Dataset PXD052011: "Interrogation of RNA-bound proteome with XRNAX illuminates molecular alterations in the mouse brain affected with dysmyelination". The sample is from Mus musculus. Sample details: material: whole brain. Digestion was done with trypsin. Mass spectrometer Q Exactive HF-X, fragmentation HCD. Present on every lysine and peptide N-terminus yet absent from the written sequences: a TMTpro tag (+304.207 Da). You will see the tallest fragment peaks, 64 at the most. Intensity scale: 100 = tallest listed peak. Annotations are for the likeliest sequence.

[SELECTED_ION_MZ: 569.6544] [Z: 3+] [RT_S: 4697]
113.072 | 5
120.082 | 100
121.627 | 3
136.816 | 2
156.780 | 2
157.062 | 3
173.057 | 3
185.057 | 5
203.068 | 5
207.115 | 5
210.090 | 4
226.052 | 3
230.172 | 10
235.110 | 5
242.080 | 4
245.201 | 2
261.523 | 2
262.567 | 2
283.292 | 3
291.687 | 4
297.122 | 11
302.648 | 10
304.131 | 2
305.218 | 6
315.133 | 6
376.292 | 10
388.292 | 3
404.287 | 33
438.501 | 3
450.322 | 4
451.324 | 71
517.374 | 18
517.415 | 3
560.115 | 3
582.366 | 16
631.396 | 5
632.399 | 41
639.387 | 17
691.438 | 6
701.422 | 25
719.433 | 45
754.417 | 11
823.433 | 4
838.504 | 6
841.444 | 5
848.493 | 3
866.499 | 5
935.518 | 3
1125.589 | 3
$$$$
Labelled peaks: 451.324 -> y1+ +K | 582.366 -> y2+ +M | 291.687 -> y2++ | 639.387 -> y3+ +G | 754.417 -> y4+ +N(+0.98) | 841.444 -> y5+ +S | 404.287 -> b1+ +V | 517.374 -> b2+ +L | 632.399 -> b3+ +D | 719.433 -> b4+ +S | 866.499 -> b5+ +F | 1125.589 -> b8+ +SN(+0.98)G | 823.433 -> y5-H2O+ | 701.422 -> b4-H2O+ | 848.493 -> b5-H2O+ | 935.518 -> b6-H2O+ | 376.292 -> a1+ | 691.438 -> a4+ | 838.504 -> a5+ | 173.057 -> internal N(+0.98)G | 185.057 -> internal DS-H2O | 203.068 -> internal DS | 207.115 -> internal SF-CO | 235.110 -> internal SF | 120.082 -> immonium F | 305.218 -> whole tag
Best hit: VLDSFSN(+0.98)GMK, 99%
Theoretical neutral mass: 1705.9206 Da | Mass error: +12.2 ppm | Backbone bonds with an ion: 9 of 9 | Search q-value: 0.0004 | Protein match: Hemoglobin subunit beta (HBB, P02070) | Location: 66-75 | Observed mass: 1705.941 Da